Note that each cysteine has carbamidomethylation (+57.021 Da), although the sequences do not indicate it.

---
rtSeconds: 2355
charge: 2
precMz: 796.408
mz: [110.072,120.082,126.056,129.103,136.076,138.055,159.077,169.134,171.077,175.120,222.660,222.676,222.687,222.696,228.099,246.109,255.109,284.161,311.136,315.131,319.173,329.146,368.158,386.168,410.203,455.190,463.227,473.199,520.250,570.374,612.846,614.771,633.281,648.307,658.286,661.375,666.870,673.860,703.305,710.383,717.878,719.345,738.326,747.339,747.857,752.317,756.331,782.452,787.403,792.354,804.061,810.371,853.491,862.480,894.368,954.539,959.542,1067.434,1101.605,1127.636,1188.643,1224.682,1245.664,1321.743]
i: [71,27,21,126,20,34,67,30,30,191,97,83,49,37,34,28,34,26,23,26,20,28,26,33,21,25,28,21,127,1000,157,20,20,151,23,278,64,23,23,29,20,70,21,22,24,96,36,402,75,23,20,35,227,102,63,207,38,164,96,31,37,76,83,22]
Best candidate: ASSTGSFTAPDPGLKR, probability 99%
Mods: none
Calculated monoisotopic mass: 1590.8002 Da
Taxon: Homo sapiens
Neutral mass: 1590.801 Da
Order not shown by the fragments: A1-S2, P10-D11, P12-K15
Fragment ions:
y1	175.120
y5	570.374
y7	782.452
y8	853.491
y9	954.539
y10	1101.605
y11	1188.643
y12	1245.664
y13++	673.860
b2	159.077
b3	246.109
b9	810.371
b3-H2O	228.099
b4-H2O	329.146
b5-H2O	386.168
b6-H2O	473.199
b9-H2O	792.354
precursor-H2O++	787.403
Imm-F	120.082

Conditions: The biological source of the sample is Homo sapiens. The sample: material: bladder tissue; method: LC-MS/MS, Q Exactive HF. enzyme=trypsin. How were the ions fragmented? By HCD.